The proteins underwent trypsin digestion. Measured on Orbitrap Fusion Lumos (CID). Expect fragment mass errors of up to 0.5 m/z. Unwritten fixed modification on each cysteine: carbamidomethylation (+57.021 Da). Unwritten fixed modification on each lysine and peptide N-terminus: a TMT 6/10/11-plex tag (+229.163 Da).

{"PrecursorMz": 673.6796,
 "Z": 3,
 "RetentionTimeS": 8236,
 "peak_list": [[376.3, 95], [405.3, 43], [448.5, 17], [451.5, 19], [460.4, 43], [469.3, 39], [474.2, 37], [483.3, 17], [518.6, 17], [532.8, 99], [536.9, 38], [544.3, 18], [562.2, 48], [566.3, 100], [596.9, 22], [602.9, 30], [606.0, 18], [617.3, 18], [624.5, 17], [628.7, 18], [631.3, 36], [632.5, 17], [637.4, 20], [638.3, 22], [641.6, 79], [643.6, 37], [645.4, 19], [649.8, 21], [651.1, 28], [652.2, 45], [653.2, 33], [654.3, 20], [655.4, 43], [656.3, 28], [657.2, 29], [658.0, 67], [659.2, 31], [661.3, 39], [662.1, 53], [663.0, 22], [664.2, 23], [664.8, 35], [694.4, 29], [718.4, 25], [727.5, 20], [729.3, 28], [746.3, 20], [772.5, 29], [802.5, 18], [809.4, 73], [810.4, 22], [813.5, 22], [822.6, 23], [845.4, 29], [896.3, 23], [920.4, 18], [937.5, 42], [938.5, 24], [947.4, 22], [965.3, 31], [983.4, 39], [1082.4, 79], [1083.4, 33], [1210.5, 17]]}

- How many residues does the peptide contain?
  The peptide has 13 residues.

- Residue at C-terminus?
  Lysine [K].

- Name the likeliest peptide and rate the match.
  #1 FIM(ox)GDSSVQDQW(kyn)K (strong)

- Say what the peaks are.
  376.3 → y1+
566.3 → y2+
809.4 → y4+
937.5 → y5+
469.3 → y5++
518.6 → y6++
562.2 → y7++
637.4 → b3+
896.3 → b6+
983.4 → b7+
1082.4 → b8+
727.5 → b11++
822.6 → b12++
920.4 → y5-NH3+
483.3 → b7-H2O++
532.8 → b8-H2O++
718.4 → b11-H2O++
405.3 → y4++ or b5++
596.9 → b9-H2O++ or y8-H2O++
606.0 → y8++ or b9++
694.4 → y3+ or b4+
1210.5 → y8+ or b9+
810.4 → y4+ isotope
938.5 → y5+ isotope
1083.4 → b8+ isotope

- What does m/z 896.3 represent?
  For m/z 896.3, the assignment is b6+: the first 6 residues (FIMGDS), charge 1+.